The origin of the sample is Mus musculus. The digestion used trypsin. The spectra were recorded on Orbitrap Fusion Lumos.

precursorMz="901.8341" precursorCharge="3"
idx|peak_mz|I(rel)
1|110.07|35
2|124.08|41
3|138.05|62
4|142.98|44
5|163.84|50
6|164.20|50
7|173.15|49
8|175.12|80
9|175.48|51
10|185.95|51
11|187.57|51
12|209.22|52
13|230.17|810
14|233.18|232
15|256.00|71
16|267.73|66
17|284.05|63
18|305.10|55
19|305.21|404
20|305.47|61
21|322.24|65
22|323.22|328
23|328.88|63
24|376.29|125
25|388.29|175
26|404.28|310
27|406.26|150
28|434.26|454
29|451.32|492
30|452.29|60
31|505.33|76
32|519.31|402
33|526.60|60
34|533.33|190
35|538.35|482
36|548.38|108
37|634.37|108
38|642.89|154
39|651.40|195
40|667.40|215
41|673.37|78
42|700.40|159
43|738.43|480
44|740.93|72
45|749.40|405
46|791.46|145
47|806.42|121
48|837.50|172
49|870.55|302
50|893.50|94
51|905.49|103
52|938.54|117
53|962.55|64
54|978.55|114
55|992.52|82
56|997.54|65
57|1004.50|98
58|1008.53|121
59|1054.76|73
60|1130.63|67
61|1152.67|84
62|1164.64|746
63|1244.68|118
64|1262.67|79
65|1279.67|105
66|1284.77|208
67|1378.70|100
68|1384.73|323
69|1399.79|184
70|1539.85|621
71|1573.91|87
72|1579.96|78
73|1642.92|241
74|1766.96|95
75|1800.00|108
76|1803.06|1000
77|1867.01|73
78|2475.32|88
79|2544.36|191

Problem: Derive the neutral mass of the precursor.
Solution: The value is 2702.480 Da, the product of (m/z − 1.00728) and 3.

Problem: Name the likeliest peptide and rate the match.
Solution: (+304.21)-EVTN(+0.98)GVSK(+304.21)DPETVAESK(+304.21) (prob. 99%)

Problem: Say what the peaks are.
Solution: y1 (451.32), y2 (538.35), y3 (667.40), y4 (738.43), y5 (837.50), y6 (938.54), y8 (1164.64), y9 (1279.67), b1 (434.26), b2 (533.33), b3 (634.37), b4 (749.40), b5 (806.42), b6 (905.49), b7 (992.52), b9 (1539.85), b12 (1867.01), a1 (406.26), a2 (505.33), intact tag (305.21)